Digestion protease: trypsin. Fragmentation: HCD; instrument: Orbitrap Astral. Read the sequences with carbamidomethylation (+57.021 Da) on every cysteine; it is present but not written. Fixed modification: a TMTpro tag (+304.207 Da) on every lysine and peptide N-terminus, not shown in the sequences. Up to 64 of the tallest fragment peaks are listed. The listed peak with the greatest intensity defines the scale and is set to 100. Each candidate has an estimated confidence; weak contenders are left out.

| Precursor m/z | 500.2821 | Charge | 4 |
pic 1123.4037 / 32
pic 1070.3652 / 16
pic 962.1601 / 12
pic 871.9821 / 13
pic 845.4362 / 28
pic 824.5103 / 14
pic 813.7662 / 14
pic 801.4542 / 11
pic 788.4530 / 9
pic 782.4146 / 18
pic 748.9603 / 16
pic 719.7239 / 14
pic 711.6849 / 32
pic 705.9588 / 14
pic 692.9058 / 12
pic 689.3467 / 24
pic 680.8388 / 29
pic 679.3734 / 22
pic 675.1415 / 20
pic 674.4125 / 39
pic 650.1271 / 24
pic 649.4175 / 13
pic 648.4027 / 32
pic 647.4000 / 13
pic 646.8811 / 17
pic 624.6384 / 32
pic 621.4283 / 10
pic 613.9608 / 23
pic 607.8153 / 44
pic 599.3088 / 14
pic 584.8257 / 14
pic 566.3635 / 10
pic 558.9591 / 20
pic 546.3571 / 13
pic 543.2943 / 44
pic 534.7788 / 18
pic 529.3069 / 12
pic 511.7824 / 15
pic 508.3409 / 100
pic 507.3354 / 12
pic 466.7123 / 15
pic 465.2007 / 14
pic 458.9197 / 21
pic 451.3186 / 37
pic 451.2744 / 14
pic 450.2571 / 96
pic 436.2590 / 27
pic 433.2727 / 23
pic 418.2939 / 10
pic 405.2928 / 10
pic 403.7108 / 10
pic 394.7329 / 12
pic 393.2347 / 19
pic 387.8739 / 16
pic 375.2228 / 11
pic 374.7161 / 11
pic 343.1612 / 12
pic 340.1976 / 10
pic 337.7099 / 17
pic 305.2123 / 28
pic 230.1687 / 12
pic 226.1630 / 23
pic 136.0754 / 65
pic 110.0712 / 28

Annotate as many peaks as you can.
451.3186 y1+ +K; 226.1630 y1++; 508.3409 y2+ +G; 621.4283 y3+ +L; 418.2939 b1+ +L; 648.4027 b3+ +MV; 393.2347 b4++ +H; 450.2571 b5++ +N; 543.2943 b6++ +W; 607.8153 b7++ +E; 689.3467 b8++ +Y; 534.7788 b6-NH3++; 599.3088 b7-NH3++; 680.8388 b8-NH3++; 110.0712 immonium H; 136.0754 immonium Y; 305.2123 intact tag

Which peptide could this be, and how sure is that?
LMVHNWEYLGK, secure, 99%

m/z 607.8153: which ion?
The ion at m/z 607.8153 is b7++, corresponding to the first 7 residues (LMVHNWE), charge 2+.

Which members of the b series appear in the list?
b1, b3, b4, b5, b6, b7 and b8.

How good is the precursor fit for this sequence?
Compared with the calculated m/z (500.2836), the error amounts to -3.0 ppm.

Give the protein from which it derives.
V-type proton ATPase subunit H (ATP6V1H, Q9UI12), residues 459 to 469.